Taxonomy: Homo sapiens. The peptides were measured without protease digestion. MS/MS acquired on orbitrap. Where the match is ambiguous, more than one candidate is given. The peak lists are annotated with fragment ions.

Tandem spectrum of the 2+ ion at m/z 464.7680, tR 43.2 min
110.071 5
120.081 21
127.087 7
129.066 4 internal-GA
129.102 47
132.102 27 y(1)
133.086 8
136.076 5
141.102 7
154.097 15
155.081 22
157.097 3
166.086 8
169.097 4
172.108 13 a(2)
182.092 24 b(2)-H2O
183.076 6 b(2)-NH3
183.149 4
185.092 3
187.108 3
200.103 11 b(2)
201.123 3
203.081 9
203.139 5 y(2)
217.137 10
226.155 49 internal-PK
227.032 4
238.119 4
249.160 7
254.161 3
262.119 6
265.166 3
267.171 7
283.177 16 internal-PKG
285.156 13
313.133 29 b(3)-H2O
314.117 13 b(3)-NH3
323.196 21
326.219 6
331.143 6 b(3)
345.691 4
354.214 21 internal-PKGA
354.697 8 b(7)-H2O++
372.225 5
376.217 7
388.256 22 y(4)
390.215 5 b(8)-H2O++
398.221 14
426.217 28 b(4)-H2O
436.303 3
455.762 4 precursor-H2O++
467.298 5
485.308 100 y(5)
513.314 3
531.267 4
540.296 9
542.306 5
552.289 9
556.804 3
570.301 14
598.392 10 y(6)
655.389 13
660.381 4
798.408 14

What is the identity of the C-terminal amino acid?
Leucine or isoleucine, symbol L/I.

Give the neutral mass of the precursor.
The expression (m/z − 1.00728) × 2 evaluates to 927.521 Da.

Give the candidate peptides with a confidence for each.
QAMIPKGAL, 99%